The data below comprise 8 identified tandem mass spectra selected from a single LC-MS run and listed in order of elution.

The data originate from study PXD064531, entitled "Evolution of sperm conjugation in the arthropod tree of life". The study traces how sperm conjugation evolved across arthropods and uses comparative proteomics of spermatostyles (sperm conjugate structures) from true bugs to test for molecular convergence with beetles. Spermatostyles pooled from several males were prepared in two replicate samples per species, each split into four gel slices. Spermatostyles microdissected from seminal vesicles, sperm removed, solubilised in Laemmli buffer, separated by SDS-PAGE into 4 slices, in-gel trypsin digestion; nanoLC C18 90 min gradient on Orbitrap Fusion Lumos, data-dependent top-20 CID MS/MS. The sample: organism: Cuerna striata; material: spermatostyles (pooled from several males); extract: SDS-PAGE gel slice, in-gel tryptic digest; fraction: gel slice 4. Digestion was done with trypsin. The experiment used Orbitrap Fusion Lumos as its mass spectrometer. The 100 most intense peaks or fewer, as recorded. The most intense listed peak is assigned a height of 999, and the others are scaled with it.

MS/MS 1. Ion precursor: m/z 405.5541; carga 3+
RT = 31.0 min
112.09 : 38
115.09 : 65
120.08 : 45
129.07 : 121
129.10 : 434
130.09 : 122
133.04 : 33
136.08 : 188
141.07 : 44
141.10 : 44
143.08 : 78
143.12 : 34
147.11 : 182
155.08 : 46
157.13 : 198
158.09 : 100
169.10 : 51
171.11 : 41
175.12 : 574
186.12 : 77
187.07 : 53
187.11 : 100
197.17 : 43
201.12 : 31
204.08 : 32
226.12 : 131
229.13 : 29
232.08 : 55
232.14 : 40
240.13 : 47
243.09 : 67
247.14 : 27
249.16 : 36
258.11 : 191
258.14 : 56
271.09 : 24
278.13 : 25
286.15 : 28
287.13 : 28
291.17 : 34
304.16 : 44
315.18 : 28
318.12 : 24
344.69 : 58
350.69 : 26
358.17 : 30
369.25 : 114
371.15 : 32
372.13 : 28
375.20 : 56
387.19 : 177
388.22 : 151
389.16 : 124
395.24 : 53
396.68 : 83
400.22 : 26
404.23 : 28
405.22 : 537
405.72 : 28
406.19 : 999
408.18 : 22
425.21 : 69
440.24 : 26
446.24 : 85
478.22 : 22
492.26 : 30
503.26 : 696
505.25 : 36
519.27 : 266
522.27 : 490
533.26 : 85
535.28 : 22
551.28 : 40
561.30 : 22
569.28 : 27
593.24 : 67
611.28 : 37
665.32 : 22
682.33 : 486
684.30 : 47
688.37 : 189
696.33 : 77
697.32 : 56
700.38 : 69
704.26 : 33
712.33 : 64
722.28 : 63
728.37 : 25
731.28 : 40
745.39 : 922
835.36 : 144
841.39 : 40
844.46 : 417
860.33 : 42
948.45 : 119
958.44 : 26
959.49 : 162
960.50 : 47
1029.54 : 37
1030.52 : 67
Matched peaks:
175.12 y1 +R
304.16 y2 +E
688.37 y6
344.69 y6++
745.39 y7 +G
844.46 y8 +V
959.49 y9 +D
1030.52 y10 +A
158.09 y1-NH3
286.15 y2-H2O
287.13 y2-NH3
728.37 y7-NH3
157.13 a2
258.11 internal AAD
112.09 imm(R-NH3)
Shortlist:
* LAADVGKAGQER 98%

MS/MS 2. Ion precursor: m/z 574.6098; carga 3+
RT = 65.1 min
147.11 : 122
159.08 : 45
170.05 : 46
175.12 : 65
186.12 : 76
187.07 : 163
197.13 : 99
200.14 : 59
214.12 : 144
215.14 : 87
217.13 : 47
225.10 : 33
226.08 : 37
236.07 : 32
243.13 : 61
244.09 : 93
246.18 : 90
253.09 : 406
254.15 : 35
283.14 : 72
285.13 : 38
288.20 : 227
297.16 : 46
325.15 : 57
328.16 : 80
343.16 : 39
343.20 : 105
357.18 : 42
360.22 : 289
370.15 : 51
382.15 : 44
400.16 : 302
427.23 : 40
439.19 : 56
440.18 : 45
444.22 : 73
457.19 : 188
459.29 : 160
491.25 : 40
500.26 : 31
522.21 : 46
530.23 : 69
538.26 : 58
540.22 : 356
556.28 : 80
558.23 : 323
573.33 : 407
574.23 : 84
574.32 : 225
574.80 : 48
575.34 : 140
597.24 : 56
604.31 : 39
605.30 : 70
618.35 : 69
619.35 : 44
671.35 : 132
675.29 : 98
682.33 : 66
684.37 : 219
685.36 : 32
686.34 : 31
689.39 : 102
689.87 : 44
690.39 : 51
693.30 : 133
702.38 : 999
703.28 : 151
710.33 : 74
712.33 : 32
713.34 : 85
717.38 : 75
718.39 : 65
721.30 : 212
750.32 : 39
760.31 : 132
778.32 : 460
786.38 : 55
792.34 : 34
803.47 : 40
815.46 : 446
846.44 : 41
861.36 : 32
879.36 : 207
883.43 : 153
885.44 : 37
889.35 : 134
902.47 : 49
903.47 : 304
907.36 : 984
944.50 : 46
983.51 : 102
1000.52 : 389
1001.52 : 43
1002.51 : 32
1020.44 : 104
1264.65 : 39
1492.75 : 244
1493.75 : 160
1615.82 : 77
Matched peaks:
147.11 y1 +K
246.18 y2 +V
360.22 y3 +N
459.29 y4 +V
702.38 y6 +EN
815.46 y7 +I
944.50 y8 +E
253.09 b2 +DH
400.16 b3 +F
558.23 b5 +GT
721.30 b6 +Y
778.32 b7 +G
907.36 b8 +E
1020.44 b9 +I
343.20 y3-NH3
684.37 y6-H2O
983.51 y9-H2O
382.15 b3-H2O
540.22 b5-H2O
703.28 b6-H2O
760.31 b7-H2O
889.35 b8-H2O
225.10 a2
530.23 a5
693.30 a6
750.32 a7
879.36 a8
159.08 internal GT
186.12 internal NV-CO
187.07 internal GE
214.12 internal NV
215.14 internal EI-CO
226.08 internal EN-H2O
243.13 internal EI
244.09 internal EN
285.13 internal HF
325.15 internal ENV-H2O
328.16 internal NVN
343.16 internal ENV
357.18 internal IEN
427.23 internal NVNV
Shortlist:
* DHFGTYGEIENVNVK 99%

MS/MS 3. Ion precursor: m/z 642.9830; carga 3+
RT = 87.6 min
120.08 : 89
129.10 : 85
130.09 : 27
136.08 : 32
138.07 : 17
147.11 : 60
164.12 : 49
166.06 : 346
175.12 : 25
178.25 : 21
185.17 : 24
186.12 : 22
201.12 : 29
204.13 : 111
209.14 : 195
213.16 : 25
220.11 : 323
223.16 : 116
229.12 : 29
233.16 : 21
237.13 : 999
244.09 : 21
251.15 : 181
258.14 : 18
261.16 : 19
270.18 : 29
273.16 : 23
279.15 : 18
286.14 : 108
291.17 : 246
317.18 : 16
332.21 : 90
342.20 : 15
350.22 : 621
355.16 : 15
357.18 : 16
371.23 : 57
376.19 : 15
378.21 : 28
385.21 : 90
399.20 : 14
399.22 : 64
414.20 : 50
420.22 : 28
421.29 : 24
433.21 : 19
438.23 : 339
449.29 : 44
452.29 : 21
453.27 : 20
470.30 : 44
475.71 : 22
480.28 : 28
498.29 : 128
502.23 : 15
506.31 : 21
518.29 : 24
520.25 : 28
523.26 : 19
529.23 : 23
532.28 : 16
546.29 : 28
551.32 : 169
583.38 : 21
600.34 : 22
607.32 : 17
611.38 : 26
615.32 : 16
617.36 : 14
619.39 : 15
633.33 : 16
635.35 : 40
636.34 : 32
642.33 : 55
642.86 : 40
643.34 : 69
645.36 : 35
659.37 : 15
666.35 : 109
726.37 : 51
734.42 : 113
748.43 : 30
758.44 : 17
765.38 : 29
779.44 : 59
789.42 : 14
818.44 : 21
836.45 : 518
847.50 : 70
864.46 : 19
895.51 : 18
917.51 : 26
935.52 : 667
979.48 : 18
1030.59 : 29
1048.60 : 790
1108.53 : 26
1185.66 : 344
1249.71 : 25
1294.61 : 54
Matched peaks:
175.12 y1 +R
523.26 y4 +NAY
636.34 y5 +I
765.38 y6 +E
864.46 y7 +V
979.48 y8 +D
1108.53 y9 +E
1294.61 y10 +W
633.33 b6
317.18 b6++
615.32 b6-H2O
136.08 imm(Y)
Shortlist:
* LPGDLHWEDVEINAYR 90%
Apparently also in the isolation window: VHLVGLDIFSGK (2+), giving y1 147.11, y2 204.13, b2 237.13, y3 291.17, b3 350.22, y4 438.23, b4 449.29, b5 506.31, y5 551.32, b6 619.39, y6 666.35, b7 734.42, y8 836.45, b8 847.50, y9 935.52, y10 1048.60, y11 1185.66

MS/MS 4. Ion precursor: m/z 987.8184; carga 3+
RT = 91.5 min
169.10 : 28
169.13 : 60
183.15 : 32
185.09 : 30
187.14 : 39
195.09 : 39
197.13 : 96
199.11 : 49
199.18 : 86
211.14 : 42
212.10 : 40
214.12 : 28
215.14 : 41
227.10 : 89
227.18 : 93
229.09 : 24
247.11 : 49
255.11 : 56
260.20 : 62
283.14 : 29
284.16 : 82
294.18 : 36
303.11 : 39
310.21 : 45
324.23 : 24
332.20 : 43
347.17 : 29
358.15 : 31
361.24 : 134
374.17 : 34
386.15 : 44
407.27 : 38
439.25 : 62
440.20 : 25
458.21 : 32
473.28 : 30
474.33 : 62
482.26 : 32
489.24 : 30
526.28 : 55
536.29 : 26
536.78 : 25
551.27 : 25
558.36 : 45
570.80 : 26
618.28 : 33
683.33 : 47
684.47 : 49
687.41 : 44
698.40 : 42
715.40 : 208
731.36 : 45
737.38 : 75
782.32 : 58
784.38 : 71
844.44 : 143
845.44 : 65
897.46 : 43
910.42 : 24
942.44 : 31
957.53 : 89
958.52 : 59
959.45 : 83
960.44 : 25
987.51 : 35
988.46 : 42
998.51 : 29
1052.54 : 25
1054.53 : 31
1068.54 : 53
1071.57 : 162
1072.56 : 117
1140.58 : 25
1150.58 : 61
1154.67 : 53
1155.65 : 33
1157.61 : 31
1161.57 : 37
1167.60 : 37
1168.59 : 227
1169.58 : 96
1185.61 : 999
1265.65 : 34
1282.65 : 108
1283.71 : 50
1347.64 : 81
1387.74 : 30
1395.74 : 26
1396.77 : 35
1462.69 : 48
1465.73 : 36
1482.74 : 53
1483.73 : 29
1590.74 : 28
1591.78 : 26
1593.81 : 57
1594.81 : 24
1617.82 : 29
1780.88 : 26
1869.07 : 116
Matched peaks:
294.18 y2 +FK
482.26 y4 +ST
683.33 y6 +SN
784.38 y7 +T
897.46 y8 +L
998.51 y9 +T
1161.57 y10 +Y
1347.64 y12 +GE
1462.69 y13 +D
1590.74 y14 +K
303.11 b3 +MGN
386.15 b4-H2O
1482.74 b14-NH3
Shortlist:
* MGNTVSPVIELTEKDGEYTLTSNSTFK 90%

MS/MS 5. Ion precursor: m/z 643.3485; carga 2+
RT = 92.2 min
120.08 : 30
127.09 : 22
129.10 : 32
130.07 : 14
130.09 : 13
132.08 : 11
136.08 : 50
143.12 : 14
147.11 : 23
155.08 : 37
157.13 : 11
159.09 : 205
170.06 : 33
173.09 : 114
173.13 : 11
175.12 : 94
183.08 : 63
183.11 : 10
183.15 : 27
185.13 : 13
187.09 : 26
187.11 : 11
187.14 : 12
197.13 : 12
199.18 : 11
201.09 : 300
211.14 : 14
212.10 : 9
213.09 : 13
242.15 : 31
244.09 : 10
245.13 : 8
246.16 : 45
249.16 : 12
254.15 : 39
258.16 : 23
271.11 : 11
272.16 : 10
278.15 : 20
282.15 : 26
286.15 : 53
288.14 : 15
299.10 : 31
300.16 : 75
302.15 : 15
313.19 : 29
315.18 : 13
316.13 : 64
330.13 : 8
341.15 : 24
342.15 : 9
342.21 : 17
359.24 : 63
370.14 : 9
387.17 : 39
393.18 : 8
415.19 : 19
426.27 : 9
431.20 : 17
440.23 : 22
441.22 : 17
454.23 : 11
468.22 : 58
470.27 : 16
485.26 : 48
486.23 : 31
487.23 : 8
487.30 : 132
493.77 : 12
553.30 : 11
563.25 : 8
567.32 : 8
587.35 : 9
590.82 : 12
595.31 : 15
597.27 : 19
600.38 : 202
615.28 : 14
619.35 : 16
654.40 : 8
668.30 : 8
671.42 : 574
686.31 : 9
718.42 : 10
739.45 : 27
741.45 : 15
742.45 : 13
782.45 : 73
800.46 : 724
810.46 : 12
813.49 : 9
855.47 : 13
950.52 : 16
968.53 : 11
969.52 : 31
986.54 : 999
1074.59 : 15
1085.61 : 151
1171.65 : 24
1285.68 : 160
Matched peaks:
175.12 y1 +R
246.16 y2 +A
359.24 y3 +L
487.30 y4 +Q
600.38 y5 +L
671.42 y6 +A
800.46 y7 +E
986.54 y8 +W
493.77 y8++
1085.61 y9 +V
201.09 b2 +EA
300.16 b3 +V
486.23 b4 +W
615.28 b5 +E
686.31 b6 +A
342.21 y3-NH3
470.27 y4-NH3
654.40 y6-NH3
782.45 y7-H2O
968.53 y8-H2O
969.52 y8-NH3
485.26 y8-NH3++
183.08 b2-H2O
282.15 b3-H2O
468.22 b4-H2O
597.27 b5-H2O
668.30 b6-H2O
173.09 a2
272.16 a3
157.13 internal AL-CO
185.13 internal AL
242.15 internal LQ
258.16 internal VW-CO
286.15 internal VW
288.14 internal WE-CO
313.19 internal ALQ
316.13 internal WE
387.17 internal WEA
415.19 internal VWE
426.27 internal ALQL
159.09 imm(W)
Shortlist:
* EAVWEALQLAR 99%

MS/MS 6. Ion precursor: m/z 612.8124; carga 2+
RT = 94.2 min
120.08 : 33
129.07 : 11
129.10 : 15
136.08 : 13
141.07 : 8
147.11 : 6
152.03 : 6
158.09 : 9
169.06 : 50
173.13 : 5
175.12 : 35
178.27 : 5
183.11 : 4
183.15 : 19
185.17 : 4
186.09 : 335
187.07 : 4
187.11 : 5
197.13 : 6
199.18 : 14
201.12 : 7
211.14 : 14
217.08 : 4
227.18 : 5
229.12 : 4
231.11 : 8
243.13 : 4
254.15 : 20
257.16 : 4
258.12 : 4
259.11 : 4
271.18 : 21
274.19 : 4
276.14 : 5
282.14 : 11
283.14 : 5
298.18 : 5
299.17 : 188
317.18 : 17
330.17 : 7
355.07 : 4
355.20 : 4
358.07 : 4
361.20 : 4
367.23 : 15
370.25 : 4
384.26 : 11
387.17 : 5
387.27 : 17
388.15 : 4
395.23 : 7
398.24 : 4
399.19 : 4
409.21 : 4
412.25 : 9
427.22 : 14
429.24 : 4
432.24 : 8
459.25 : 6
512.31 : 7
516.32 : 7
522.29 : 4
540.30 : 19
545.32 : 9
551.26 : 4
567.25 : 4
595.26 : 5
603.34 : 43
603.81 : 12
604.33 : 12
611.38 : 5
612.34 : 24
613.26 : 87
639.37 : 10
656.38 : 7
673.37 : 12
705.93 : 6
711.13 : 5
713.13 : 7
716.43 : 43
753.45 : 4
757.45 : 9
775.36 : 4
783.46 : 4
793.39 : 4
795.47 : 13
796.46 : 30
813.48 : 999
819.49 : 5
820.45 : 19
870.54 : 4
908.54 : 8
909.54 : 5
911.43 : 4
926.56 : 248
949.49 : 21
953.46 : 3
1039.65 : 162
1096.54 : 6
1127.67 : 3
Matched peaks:
175.12 y1 +R
361.20 y2 +W
432.24 y3 +A
545.32 y4 +L
673.37 y5 +Q
820.45 y6 +F
949.49 y7 +E
1096.54 y8 +F
276.14 b2 +QF
793.39 b6
158.09 y1-NH3
258.12 b2-H2O
259.11 b2-NH3
387.17 b3-H2O
388.15 b3-NH3
775.36 b6-H2O
603.81 prec-H2O++
120.08 imm(F)
Shortlist:
* QFEFQLAWR 90%
Apparently also in the isolation window: GQILPLSELVR (2+), giving b2 186.09, y2 274.19, b3 299.17, y3 387.27, b4 412.25, y4 516.32, y5 603.34, y6 716.43, y7 813.48, y8 926.56, y9 1039.65

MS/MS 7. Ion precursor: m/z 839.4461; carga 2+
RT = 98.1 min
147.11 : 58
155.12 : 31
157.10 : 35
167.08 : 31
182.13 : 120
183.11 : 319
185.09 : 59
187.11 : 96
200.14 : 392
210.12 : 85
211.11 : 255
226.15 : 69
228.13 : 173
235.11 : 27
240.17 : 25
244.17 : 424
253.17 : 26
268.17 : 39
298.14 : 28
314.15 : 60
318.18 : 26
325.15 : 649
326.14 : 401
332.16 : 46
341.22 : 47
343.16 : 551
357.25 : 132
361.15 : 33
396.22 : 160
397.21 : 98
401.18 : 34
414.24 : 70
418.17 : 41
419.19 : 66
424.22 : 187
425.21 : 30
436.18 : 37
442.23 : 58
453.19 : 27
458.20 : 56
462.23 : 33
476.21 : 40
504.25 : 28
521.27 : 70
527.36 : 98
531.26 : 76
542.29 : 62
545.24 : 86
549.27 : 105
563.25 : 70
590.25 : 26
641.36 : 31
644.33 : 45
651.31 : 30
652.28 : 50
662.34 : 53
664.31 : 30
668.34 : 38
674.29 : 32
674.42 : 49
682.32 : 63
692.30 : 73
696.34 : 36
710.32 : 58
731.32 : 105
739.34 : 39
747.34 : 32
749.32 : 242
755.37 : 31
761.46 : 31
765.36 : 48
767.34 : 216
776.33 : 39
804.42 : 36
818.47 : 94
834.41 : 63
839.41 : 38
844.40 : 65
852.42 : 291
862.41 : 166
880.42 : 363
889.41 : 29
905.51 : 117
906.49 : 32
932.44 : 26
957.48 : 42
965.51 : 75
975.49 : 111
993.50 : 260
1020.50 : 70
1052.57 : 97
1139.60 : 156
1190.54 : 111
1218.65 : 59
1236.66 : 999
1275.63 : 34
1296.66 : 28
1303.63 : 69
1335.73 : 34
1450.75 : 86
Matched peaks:
147.11 y1 +K
244.17 y2 +P
357.25 y3 +L
527.36 y5 +GI
674.42 y6 +F
761.46 y7 +S
818.47 y8 +G
905.51 y9 +S
1052.57 y10 +F
1139.60 y11 +S
1236.66 y12 +P
1335.73 y13 +V
1450.75 y14 +D
228.13 b2 +QV
343.16 b3 +D
442.23 b4 +V
226.15 y2-H2O
1218.65 y12-H2O
210.12 b2-H2O
211.11 b2-NH3
325.15 b3-H2O
326.14 b3-NH3
424.22 b4-H2O
521.27 b5-H2O
755.37 b7-H2O
1190.54 b12-H2O
1303.63 b13-H2O
200.14 a2
414.24 a4
157.10 internal PS-CO
167.08 internal PS-H2O
185.09 internal PS
235.11 internal SF
314.15 internal PSF-H2O
318.18 internal FGI
332.16 internal PSF
419.19 internal PSFS
476.21 internal PSFSG
563.25 internal PSFSGS
Shortlist:
* QVDVPSFSGSFGILPK 99%
Apparently also in the isolation window: EWHHWLVGNIPGHNVSAGETLSEYVGSGPPK (4+), giving y3 341.22, b3 453.19, y6 542.29, b4 590.25, b5 776.33, y8 804.42, b6 889.41, y10 1020.50

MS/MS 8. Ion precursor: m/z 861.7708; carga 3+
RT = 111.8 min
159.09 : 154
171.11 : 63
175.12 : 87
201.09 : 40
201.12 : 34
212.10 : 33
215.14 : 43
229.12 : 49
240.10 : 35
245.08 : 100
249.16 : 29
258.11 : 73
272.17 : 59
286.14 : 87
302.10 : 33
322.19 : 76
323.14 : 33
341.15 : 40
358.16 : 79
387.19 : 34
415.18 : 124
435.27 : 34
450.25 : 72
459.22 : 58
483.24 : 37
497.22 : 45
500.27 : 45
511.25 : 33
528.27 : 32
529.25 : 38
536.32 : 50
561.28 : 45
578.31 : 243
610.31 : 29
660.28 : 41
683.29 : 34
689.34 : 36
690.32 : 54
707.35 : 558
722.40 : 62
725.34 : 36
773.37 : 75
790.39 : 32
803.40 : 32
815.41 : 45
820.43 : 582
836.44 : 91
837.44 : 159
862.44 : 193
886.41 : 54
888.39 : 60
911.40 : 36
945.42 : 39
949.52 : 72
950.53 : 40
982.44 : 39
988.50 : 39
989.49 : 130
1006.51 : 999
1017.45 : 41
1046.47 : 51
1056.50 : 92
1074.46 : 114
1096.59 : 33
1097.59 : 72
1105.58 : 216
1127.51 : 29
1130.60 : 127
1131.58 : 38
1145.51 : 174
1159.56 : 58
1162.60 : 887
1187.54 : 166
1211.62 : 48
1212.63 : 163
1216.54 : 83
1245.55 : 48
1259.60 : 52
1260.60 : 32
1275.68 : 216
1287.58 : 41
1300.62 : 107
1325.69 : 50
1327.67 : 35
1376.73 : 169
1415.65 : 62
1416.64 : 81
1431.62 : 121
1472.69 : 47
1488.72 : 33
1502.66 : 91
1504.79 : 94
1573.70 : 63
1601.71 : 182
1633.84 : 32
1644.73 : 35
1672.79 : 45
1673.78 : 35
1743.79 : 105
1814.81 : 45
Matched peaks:
175.12 y1 +R
435.27 y3 +FI
536.32 y4 +T
722.40 y5 +W
836.44 y6 +N
949.52 y7 +L
1096.59 y8 +F
1211.62 y9 +D
229.12 b2 +LD
815.41 b7
1259.60 b11
201.12 a2
159.09 imm(W)
950.53 y7 isotope
1260.60 b11 isotope
Shortlist:
* LDITKEDLDDTLDFLNWTFIR 90%
Apparently also in the isolation window: GIDEIYVEHMLDGEAAAEGATLGVWIEQQFR (4+), giving b2 171.11, b3 286.14, y2 322.19, b4 415.18, y3 450.25, b5 528.27, y4 578.31, y5 707.35, b7 790.39, y6 820.43, y7 1006.51, b9 1056.50, y8 1105.58, y9 1162.60, b10 1187.54, y10 1275.68, b11 1300.62, y11 1376.73, b12 1415.65, y13 1504.79, b14 1601.71, y14 1633.84, b16 1743.79